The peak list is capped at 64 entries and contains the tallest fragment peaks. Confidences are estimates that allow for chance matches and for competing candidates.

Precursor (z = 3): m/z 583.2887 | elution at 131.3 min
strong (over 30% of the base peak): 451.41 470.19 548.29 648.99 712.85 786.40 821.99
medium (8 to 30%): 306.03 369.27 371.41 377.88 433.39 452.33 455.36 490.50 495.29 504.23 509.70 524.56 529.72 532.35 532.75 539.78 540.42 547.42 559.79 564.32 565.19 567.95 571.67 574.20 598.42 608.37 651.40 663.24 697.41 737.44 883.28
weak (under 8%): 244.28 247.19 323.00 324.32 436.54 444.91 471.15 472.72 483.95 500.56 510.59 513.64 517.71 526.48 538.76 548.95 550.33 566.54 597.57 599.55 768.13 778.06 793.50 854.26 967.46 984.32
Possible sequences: {"[TMTpro]-FGVEQDVDMVFAS": "90%"}
Calculated monoisotopic mass: 1746.8459 Da
Intensity explained: 30%
Bonds covered: 8 of 12
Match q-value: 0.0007
Source protein: Pyruvate kinase PKM (Pkm, P52480)
Species: Mus musculus
Observed mass: 1746.844 Da
Order not fixed by the main ion series: F1-V3, D6-V7, D8-M9
Fragment ions:
324.32 → y3
433.39 → b5^2+ or y8-H2O^2+
540.42 → b7^2+
608.37 → b3
663.24 → b9^2+
712.85 → b10^2+
737.44 → b4
786.40 → b11^2+
821.99 → b12^2+
883.28 → y8

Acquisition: Source organism: Mus musculus. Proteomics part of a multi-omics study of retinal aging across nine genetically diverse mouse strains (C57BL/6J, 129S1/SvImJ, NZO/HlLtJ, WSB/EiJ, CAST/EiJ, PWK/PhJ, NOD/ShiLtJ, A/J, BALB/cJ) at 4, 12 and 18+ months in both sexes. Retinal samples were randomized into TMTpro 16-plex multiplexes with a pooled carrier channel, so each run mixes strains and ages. Peptides were produced with trypsin as the protease. MS/MS on Orbitrap Eclipse, fragmentation by CID. Expect fragment mass errors of up to 0.5 m/z.